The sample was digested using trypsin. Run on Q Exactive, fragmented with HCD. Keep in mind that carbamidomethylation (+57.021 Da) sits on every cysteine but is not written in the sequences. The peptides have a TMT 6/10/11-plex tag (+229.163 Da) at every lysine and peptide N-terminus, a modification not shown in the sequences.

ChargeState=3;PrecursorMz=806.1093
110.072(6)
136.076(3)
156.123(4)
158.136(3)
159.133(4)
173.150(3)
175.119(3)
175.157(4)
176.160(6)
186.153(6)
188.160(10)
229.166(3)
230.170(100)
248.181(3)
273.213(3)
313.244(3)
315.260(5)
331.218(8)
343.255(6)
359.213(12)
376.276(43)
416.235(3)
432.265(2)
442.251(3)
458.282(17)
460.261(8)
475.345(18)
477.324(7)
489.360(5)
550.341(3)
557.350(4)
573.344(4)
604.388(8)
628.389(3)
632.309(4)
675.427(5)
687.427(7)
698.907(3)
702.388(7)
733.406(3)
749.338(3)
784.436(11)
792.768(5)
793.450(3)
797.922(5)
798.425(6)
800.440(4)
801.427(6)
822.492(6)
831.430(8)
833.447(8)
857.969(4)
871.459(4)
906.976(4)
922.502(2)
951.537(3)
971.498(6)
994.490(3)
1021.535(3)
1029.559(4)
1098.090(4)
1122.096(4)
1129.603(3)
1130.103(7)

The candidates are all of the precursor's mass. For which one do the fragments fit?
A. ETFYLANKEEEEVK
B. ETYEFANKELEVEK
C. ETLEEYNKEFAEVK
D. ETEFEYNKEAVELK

Selected: C, ETLEEYNKEFAEVK. Matched b and y ions by option: 8 for A, 6 for B, 21 for C and 5 for D.

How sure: 90%
What each peak is:
m/z 376.276: y1
m/z 475.345: y2
m/z 604.388: y3
m/z 675.427: y4
m/z 822.492: y5
m/z 951.537: y6
m/z 793.450: y9^2
m/z 857.969: y10^2
m/z 922.502: y11^2
m/z 1029.559: y13^2
m/z 359.213: b1
m/z 460.261: b2
m/z 573.344: b3
m/z 702.388: b4
m/z 831.430: b5
m/z 994.490: b6
m/z 733.406: b8^2
m/z 797.922: b9^2
m/z 871.459: b10^2
m/z 906.976: b11^2
m/z 971.498: b12^2
m/z 442.251: b2-H2O
m/z 331.218: a1
m/z 432.265: a2
m/z 800.440: parent-NH3^3
m/z 136.076: imm. Y
m/z 230.170: intact tag
m/z 798.425: b9^2 isotope